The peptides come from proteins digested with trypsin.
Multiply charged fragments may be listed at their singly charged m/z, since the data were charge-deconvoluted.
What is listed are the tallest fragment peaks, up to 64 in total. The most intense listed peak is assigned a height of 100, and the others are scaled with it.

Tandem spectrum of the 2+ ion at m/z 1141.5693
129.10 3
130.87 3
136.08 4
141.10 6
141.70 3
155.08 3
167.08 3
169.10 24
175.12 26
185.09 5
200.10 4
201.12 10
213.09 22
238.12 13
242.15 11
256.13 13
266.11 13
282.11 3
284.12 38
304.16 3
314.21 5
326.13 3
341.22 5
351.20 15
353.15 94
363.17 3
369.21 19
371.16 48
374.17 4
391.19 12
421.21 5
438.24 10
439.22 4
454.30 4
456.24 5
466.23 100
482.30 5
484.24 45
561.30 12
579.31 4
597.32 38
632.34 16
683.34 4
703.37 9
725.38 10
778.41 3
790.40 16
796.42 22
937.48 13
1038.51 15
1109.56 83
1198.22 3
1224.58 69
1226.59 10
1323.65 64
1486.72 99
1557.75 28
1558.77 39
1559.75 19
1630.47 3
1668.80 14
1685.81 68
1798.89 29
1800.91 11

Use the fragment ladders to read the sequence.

Given a precursor m/z of 1141.5693 and a charge of 2+, the neutral mass equals 2281.124 Da.

From a start of water plus a proton (19.018), the y ions read from the C-terminal end:
y1 175.12: +156.10 = R
y2 304.16: +129.04 = E
y3 391.19: +87.03 = S
y5 561.30: +170.11 = possibly A + V, or G + L/I
y6 632.34: +71.04 = A
y7 703.37: +71.03 = A
y8 790.40: +87.03 = S
y9 937.48: +147.08 = F
y10 1038.51: +101.03 = T
y11 1109.56: +71.05 = A
y12 1224.58: +115.02 = D
y13 1323.65: +99.07 = V
y14 1486.72: +163.07 = Y
y15 1557.75: +71.03 = A
y16 1685.81: +128.06 = Q
y17 1798.89: +113.08 = L/I
What remains between the final y ion and the whole peptide (MH+)? 483.24 = an unassigned stretch

Reading from the N-terminal end, the b series starts at a proton (1.007):
b2 213.09: +212.08 = possibly D + P
b3 284.12: +71.03 = A
b4 371.16: +87.04 = S
b5 484.24: +113.08 = L/I
b6 597.32: +113.08 = L/I
b7 725.38: +128.06 = Q
b8 796.42: +71.04 = A

So far the sequence reads <212.08>ASLLQAYVDATFSAA<170.11>SER, with masses in place of the unread parts. L is written for L/I.

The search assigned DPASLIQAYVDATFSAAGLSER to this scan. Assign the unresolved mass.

The gap of 212.08 is DP, calculated 212.080.
The gap of 170.11 is GL, calculated 170.106.
Peptide mass: 2281.123 Da (calculated).

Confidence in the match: 99%
Annotation:
| m/z | ion |
|---|---|
| 136.08 | Y immonium |
| 141.10 | int PA-CO |
| 169.10 | int PA |
| 175.12 | y1 |
| 185.09 | a2 |
| 200.10 | int QA |
| 201.12 | int SL |
| 213.09 | b2 |
| 242.15 | int IQ |
| 256.13 | a3 |
| 266.11 | b3-H2O |
| 284.12 | b3 |
| 304.16 | y2 |
| 314.21 | int SLI |
| 353.15 | b4-H2O |
| 363.17 | int QAY |
| 369.21 | int PASL |
| 371.16 | b4 |
| 374.17 | y3-NH3 |
| 391.19 | y3 |
| 456.24 | a5 |
| 466.23 | b5-H2O |
| 482.30 | int PASLI |
| 484.24 | b5 |
| 561.30 | y5 |
| 579.31 | b6-H2O |
| 597.32 | b6 |
| 632.34 | y6 |
| 703.37 | y7 |
| 725.38 | b7 |
| 778.41 | b8-H2O |
| 790.40 | y8 |
| 796.42 | b8 |
| 937.48 | y9 |
| 1038.51 | y10 |
| 1109.56 | y11 |
| 1224.58 | y12 |
| 1226.59 | b12-H2O |
| 1323.65 | y13 |
| 1486.72 | y14 |
| 1557.75 | y15 |
| 1668.80 | y16-NH3 |
| 1685.81 | y16 |
| 1798.89 | y17 |